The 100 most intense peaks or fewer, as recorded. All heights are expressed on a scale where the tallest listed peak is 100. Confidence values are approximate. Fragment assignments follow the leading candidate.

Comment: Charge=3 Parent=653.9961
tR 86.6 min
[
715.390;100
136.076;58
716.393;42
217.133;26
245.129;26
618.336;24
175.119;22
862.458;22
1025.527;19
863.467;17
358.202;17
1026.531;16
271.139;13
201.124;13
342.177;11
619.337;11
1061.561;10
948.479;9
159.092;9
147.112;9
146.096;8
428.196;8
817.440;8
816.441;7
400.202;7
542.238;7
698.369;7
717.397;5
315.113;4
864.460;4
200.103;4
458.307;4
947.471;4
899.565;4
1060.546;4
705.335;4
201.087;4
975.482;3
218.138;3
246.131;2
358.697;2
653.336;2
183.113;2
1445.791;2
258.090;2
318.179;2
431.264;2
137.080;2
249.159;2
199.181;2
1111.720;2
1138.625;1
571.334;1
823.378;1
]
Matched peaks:
y1: 175.119
y4: 458.307
y5: 618.336
y6: 715.390
y6^2+: 358.202
y7: 862.458
y8: 1025.527
y9: 1138.625
b3: 271.139
b4: 342.177
y6-17: 698.369
internal-AQ: 200.103
internal-FP-28: 217.133
internal-FP: 245.129
internal-PC[Carbamidomethyl]: 258.090
internal-PC[Carbamidomethyl]G: 315.113
internal-PC[Carbamidomethyl]GI: 428.196
imm. Y: 136.076
imm. Y isotope: 137.080
internal-FP-28 isotope: 218.138
internal-FP isotope: 246.131
y5 isotope: 619.337
y6 isotope: 716.393
y6 2nd isotope: 717.397
y7 isotope: 863.467
y8 isotope: 1026.531
Leading candidate: AAQAVSMYLYFPC[Carbamidomethyl]GIIR - 99%
Modified residues: carbamidomethylation on C13; Formula: C90H138N22O23S2; Intensity explained: 78%; Bonds covered: 9 of 16; Observed mass: 1958.966 Da; Order not fixed by the main ion series: A1-Q3, V5-Y8, G14-I16

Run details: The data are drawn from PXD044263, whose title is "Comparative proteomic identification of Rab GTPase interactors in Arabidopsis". Sample: Arabidopsis thaliana. Digestion: trypsin. Spectra from Q Exactive.